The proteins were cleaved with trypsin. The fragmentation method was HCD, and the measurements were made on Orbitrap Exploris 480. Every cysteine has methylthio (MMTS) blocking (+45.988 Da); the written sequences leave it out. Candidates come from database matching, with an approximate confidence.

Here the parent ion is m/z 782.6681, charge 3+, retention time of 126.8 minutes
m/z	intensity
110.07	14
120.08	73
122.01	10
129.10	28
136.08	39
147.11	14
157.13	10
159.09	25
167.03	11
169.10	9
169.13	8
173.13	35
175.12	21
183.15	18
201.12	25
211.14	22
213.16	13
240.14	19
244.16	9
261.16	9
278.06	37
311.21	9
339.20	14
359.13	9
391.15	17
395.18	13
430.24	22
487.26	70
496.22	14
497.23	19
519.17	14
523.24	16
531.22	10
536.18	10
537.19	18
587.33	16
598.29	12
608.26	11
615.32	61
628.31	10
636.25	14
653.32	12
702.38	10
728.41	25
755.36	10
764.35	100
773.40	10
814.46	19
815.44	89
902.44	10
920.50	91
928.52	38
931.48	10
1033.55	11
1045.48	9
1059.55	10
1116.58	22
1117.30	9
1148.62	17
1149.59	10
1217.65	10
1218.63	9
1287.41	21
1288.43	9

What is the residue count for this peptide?
It has 21 residues.

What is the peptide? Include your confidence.
CQLMDCSEDLGMLSIQGPASR (confidence 99%)

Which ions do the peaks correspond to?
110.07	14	unknown
120.08	73	unknown
122.01	10	a1
129.10	28	unknown
136.08	39	unknown
147.11	14	unknown
157.13	10	unknown
159.09	25	unknown
167.03	11	unknown
169.10	9	unknown
169.13	8	unknown
173.13	35	unknown
175.12	21	y1
183.15	18	unknown
201.12	25	unknown
211.14	22	unknown
213.16	13	unknown
240.14	19	unknown
244.16	9	unknown
261.16	9	unknown
278.06	37	b2
311.21	9	unknown
339.20	14	unknown
359.13	9	unknown
391.15	17	b3
395.18	13	unknown
430.24	22	y4
487.26	70	y5
496.22	14	unknown
497.23	19	unknown
519.17	14	unknown
523.24	16	unknown
531.22	10	unknown
536.18	10	unknown
537.19	18	unknown
587.33	16	unknown
598.29	12	y6-NH3
608.26	11	unknown
615.32	61	y6
628.31	10	unknown
636.25	14	unknown
653.32	12	unknown
702.38	10	unknown
728.41	25	y7
755.36	10	unknown
764.35	100	unknown
773.40	10	unknown
814.46	19	unknown
815.44	89	y8
902.44	10	unknown
920.50	91	unknown
928.52	38	y9
931.48	10	unknown
1033.55	11	unknown
1045.48	9	unknown
1059.55	10	y10
1116.58	22	y11
1117.30	9	b9
1148.62	17	unknown
1149.59	10	unknown
1217.65	10	unknown
1218.63	9	unknown
1287.41	21	b11
1288.43	9	unknown

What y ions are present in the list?
y1, y4, y5, y6, y7, y8, y9, y10 and y11.

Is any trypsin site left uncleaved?
No site was missed.

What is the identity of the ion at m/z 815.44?
The peak at m/z 815.44 is assigned to y8, which represents the last 8 residues (SIQGPASR), charge 1+.

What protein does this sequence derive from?
Sarcosine dehydrogenase, mitochondrial (Sardh, Q64380), residues 672 to 692.